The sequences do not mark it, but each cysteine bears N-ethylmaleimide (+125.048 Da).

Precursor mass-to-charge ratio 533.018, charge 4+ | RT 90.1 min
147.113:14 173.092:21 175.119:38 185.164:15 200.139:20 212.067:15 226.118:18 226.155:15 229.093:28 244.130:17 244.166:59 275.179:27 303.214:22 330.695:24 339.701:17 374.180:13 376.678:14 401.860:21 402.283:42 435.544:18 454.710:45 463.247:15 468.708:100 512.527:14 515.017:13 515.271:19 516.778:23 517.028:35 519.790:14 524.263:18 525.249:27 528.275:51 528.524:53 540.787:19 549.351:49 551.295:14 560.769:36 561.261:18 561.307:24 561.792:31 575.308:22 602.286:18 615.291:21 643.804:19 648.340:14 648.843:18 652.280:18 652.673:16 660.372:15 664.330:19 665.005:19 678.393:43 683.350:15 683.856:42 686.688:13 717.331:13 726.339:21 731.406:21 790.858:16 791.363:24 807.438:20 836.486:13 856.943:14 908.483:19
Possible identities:
#1 HQDRDFHIATTEEFVKR: 99%
Elemental formula: C93H141N29O29
Calculated monoisotopic mass: 2128.0450 Da
Intensity explained: 41%
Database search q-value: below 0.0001
Order taken from the database: H1-D5, F6-H7
Interpreted peaks: 468.708: b7 2+, 549.351: y4, 678.393: y5, 402.283: y3, 175.119: y1, 560.769: b9 2+, 275.179: y4 2+, 525.249: b8 2+, 791.363: b13 2+ isotope, 330.695: y5-H2O 2+, 303.214: y2, 173.092: internal-AT, 726.339: b12 2+, 807.438: y6, 540.787: y9 2+, 908.483: y7, 602.286: b10-H2O 2+, 652.280: b5, 339.701: y5 2+, 790.858: b13 2+, 717.331: b12-H2O 2+, 374.180: b9 3+

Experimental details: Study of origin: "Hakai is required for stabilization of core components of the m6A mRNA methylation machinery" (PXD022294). Sample from Drosophila melanogaster. Recorded for this sample: strain: S2R+; material: cells; genotype: control knockdown (lacZ dsRNA). Enzyme used for proteolysis: trypsin. Spectra from Q Exactive Plus, fragmentation method HCD.